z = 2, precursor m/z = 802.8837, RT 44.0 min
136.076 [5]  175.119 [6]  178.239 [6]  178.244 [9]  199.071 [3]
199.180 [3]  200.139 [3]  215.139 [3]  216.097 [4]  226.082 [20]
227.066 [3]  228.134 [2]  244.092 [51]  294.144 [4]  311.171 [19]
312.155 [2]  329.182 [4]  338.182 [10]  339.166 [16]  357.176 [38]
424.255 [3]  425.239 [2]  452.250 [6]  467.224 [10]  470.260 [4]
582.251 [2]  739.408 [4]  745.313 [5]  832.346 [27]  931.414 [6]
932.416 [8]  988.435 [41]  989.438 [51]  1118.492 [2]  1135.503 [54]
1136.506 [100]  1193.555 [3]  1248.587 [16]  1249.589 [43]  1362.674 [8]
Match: ENIIFGVSYDEYR [99%]
Mods: none; Molecular formula: C73H105N17O24; Calculated monoisotopic mass: 1603.7518 Da; Mass error: +0.6 ppm; Matched intensity: 63%; Protein match: Cystic fibrosis transmembrane conductance regulator (CFTR, P13569); Organism: Homo sapiens; Measured neutral mass: 1603.753 Da
Peak labels: 175.119 = y1; 338.182 = y2; 467.224 = y3; 582.251 = y4; 745.313 = y5; 832.346 = y6; 931.414 = y7; 988.435 = y8; 1135.503 = y9; 1248.587 = y10; 244.092 = b2; 357.176 = b3; 470.260 = b4; 226.082 = b2-H2O; 227.066 = b2-NH3; 339.166 = b3-H2O; 452.250 = b4-H2O; 216.097 = a2; 329.182 = a3; 200.139 = internal NI-CO; 228.134 = internal NI; 136.076 = imm(Y); 989.438 = y8 M+1

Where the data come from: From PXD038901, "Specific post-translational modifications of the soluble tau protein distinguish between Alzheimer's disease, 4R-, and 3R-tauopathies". The biological material was derived from Homo sapiens. Recorded for this sample: material: post mortem brain cortex. enzyme=trypsin. Run on Orbitrap Fusion Lumos, fragmented with HCD.